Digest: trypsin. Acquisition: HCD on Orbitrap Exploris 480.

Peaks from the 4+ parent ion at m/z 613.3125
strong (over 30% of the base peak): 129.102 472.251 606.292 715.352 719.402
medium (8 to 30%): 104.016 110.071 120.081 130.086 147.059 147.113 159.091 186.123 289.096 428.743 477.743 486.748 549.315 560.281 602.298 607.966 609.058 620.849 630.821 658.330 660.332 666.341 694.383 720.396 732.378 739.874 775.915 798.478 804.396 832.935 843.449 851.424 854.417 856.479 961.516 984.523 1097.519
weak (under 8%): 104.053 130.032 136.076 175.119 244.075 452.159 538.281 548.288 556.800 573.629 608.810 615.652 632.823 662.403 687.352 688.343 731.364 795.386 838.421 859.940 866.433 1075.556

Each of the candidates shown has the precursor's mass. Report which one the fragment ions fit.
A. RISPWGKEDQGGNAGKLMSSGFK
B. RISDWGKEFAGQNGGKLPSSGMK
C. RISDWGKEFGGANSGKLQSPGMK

Candidate B, RISDWGKEFAGQNGGKLPSSGMK.

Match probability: 0.99
Peak assignments: 104.053 (immonium M); 120.081 (immonium F); 129.102 (y1-H2O); 130.086 (y1-NH3); 147.113 (y1); 159.091 (immonium W); 186.123 (internal GK); 472.251 (b4); 477.743 (b8-H2O 2+); 486.748 (b8 2+); 538.281 (y11 2+); 560.281 (b9 2+); 606.292 (y6); 608.810 (p-H2O 4+); 609.058 (p-NH3 4+); 615.652 (b17 3+); 630.821 (y13 2+); 658.330 (b5); 660.332 (y19 3+); 666.341 (y14 2+); 687.352 (a6); 688.343 (b12 2+); 715.352 (b6); 731.364 (y15-NH3 2+); 739.874 (y15 2+); 795.386 (y16-H2O 2+); 804.396 (y16 2+); 843.449 (b7); 866.433 (b16 2+); 961.516 (y10); 1075.556 (y11)